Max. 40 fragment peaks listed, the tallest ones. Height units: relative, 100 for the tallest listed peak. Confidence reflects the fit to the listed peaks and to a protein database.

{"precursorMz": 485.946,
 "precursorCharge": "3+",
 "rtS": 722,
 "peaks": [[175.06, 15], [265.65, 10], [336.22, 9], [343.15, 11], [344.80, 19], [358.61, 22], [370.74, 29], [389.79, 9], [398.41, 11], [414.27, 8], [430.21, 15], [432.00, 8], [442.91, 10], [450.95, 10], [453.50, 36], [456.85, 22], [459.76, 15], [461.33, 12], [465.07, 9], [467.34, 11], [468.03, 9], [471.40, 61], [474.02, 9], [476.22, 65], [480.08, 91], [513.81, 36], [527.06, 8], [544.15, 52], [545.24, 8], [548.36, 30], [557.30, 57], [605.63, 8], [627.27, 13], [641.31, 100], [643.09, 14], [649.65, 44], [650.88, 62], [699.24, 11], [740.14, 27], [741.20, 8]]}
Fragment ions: 175.06: y1, 343.15: y3, 430.21: y4, 544.15: y5, 643.09: y6, 740.14: y7, 370.74: y7²⁺, 414.27: y8²⁺, 358.61: b5²⁺, 456.85: b7²⁺, 513.81: b8²⁺, 557.30: b9²⁺, 605.63: b10²⁺, 641.31: b11²⁺, 527.06: y5-NH3, 699.24: b5-NH3, 548.36: b9-H2O²⁺, 480.08: precursor-H2O³⁺, 545.24: y5 iso1, 741.20: y7 iso1
Call: [TMT6plex]-GR[Methyl]TASPVNSPAR, probability 70%
Measured neutral mass: 1454.816 Da

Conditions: Organism: Mus musculus. Proteolytic enzyme: trypsin. Tandem mass spectra were obtained by CID. Fragment tolerance: 0.5 m/z.